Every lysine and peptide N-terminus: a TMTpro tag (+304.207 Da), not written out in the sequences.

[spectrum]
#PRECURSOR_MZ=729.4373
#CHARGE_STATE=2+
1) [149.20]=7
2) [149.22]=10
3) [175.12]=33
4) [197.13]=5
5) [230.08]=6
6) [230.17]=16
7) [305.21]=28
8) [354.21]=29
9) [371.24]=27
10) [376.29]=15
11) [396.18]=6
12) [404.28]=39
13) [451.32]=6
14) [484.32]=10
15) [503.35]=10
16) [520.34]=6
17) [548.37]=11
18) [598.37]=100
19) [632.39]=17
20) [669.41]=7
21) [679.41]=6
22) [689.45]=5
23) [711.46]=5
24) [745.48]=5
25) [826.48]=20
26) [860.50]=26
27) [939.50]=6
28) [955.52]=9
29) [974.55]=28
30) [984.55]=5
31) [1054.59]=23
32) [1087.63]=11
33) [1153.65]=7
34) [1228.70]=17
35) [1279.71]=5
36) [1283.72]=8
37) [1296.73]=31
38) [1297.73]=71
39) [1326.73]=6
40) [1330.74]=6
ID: VVELDNIPVR, high
Modified residues: only the fixed ones
Formula: C59[13C]7H113N15[15N]2O19
Monoisotopic mass: 1456.8574 Da
Explained intensity: 64%
Backbone bonds with an ion: 8 of 9
Protein: Intermembrane lipid transfer protein VPS13A (Vps13a, Q5H8C4)
Neutral mass: 1456.860 Da
Peak annotations:
- y1+, 175.12
- internal-PV, 197.13
- internal-DN, 230.08
- tag ion, 305.21
- y3-NH3+, 354.21
- y3+, 371.24
- a1+, 376.29
- b1+, 404.28
- y4+, 484.32
- b2+, 503.35
- y5+, 598.37
- b3+, 632.39
- b4+, 745.48
- y7+, 826.48
- b5+, 860.50
- y8+, 955.52
- b6+, 974.55
- y9+, 1054.59
- b7+, 1087.63

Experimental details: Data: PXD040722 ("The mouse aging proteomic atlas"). Source species: Mus musculus. The protease used was trypsin. Recorded on Orbitrap Fusion Lumos.